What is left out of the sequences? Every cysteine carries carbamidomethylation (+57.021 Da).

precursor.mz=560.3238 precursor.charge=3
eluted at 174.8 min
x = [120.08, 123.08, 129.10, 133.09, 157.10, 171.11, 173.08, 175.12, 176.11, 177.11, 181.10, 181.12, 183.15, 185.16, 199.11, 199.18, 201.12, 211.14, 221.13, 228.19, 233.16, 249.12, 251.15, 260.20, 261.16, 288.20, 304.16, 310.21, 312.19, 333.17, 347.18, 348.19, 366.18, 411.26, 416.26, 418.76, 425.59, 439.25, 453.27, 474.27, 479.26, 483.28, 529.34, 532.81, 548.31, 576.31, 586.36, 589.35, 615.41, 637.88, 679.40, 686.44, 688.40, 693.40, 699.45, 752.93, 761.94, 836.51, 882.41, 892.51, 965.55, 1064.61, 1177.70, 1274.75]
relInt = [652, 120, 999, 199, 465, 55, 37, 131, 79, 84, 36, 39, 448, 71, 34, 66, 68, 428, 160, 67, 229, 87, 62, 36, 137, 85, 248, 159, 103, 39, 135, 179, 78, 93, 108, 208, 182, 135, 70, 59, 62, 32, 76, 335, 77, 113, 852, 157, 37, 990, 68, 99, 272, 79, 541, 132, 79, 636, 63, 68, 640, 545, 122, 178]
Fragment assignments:
mz,ion
175.12,y1
288.20,y2
416.26,y3
529.34,y4
586.36,y5
699.45,y6
836.51,y7
418.76,y7++
965.55,y8
483.28,y8++
1064.61,y9
532.81,y9++
1177.70,y10
589.35,y10++
1274.75,y11
637.88,y11++
425.59,y11+++
688.40,y12++
761.94,y13++
157.10,b1
304.16,b2
752.93,b13++
474.27,y8-H2O++
679.40,y12-H2O++
129.10,a1
171.11,int(LG)
181.10,int(TP-H2O)
183.15,int(PI-CO)
199.11,int(TP)
211.14,int(PI)
221.13,int(FT-CO)
249.12,int(FT)
251.15,int(HL)
310.21,int(PIV)
312.19,int(TPI)
366.18,int(VEH)
411.26,int(TPIV)
439.25,int(PIVE)
479.26,int(IVEH)
576.31,int(PIVEH)
120.08,imm F
Peptide: [Carbamyl]-IFTPIVEHLGLQIR
How sure: 99%
Formula: C78H127N21O20
Calculated mass: 1677.9566 Da
Error: -4.2 ppm
Intensity explained: 84%
Bond coverage: 13 of 13
From protein: RNA-binding protein PNO1 (PNO1, Q9NRX1)
Protein's organism: Homo sapiens
Precursor neutral mass: 1677.950 Da

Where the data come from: Sample from Homo sapiens. The protein sample was treated with trypsin for digestion. Dissociation method: HCD.